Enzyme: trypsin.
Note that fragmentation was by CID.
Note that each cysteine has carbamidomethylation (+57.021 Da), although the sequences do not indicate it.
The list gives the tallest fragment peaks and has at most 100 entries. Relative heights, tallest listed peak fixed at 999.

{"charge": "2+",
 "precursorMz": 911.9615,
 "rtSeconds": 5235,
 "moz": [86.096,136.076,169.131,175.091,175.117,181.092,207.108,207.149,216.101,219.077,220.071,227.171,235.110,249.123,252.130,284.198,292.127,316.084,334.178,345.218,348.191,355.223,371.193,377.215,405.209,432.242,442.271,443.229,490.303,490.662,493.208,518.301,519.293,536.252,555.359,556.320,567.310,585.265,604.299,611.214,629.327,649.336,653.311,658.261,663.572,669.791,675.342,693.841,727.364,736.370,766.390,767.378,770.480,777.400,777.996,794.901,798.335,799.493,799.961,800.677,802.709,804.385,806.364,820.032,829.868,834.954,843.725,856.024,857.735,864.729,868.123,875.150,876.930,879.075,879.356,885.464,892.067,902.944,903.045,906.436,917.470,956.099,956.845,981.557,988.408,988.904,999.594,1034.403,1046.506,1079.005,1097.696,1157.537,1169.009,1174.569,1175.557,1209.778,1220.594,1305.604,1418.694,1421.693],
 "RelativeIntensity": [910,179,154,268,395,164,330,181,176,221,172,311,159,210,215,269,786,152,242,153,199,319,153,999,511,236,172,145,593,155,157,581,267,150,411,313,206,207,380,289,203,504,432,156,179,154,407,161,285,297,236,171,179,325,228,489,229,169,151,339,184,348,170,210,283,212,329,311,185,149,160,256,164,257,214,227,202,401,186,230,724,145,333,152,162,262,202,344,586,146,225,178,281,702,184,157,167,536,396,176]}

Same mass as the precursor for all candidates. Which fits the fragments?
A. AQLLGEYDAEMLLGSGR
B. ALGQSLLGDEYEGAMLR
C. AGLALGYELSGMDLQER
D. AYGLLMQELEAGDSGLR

Select D (AYGLLMQELEAGDSGLR).

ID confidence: almost certain, 99%
Explained peaks: 86.096 [L/I immonium] | 136.076 [Y immonium] | 175.117 [y1] | 235.110 [b2] | 284.198 [internal GLL] | 292.127 [b3] | 334.178 [internal YGL] | 345.218 [y3] | 371.193 [internal QEL] | 377.215 [a4] | 405.209 [b4] | 490.303 [a5] | 518.301 [b5] | 604.299 [y6] | 649.336 [b6] | 653.311 [y12 2+] | 675.342 [y7] | 766.390 [y14 2+] | 777.400 [b7] | 794.901 [y15 2+] | 804.385 [y8] | 902.944 [precursor-H2O 2+] | 906.436 [b8] | 917.470 [y9] | 1046.506 [y10] | 1157.537 [y11-NH3] | 1174.569 [y11] | 1305.604 [y12] | 1418.694 [y13]